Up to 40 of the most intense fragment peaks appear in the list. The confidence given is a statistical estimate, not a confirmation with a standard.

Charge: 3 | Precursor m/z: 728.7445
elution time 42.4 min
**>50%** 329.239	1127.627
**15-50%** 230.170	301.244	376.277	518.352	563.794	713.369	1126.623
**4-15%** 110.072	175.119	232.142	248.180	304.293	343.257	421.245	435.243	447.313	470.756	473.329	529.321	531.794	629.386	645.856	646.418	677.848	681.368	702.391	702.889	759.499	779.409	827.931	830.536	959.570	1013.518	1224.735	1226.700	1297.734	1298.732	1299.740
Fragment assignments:
376.277  y1+ +K(+229.16)
447.313  y2+ +A
518.352  y3+ +A
646.418  y4+ +Q
759.499  y5+ +L
830.536  y6+ +A
959.570  y7+ +E
435.243  b5++
470.756  b6++ +A
563.794  b8++ +AD
677.848  b10++ +VE
713.369  b11++ +A
629.386  y4-NH3+
1226.700  y10-H2O+
1297.734  y11-H2O+
1298.732  y11-NH3+
110.072  imm H
230.170  cleaved tag
1299.740  y11-NH3+ 13C
Peptide: (+229.16)-ELM(+15.99)LHAADVEALQAAK(+229.16) [confident]
Modified residues: a TMT 6/10/11-plex tag on the N-terminus, oxidation on M3 and a TMT 6/10/11-plex tag on K16; Error: +4.2 ppm; Matched intensity: 41%; Source protein: Nucleoprotein TPR (Tpr, F1MA98); Protein's organism: Rattus norvegicus; Measured neutral mass: 2183.212 Da; Stretches of unproven order: E1-H5, A7-D8

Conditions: The origin of the sample is Rattus norvegicus. Sample details: material: adenohypophysis; multiplexed conditions: negative control and GnRH (gonadorelin) treated. The proteins were cleaved with trypsin. Data were collected with HCD fragmentation on Q Exactive HF.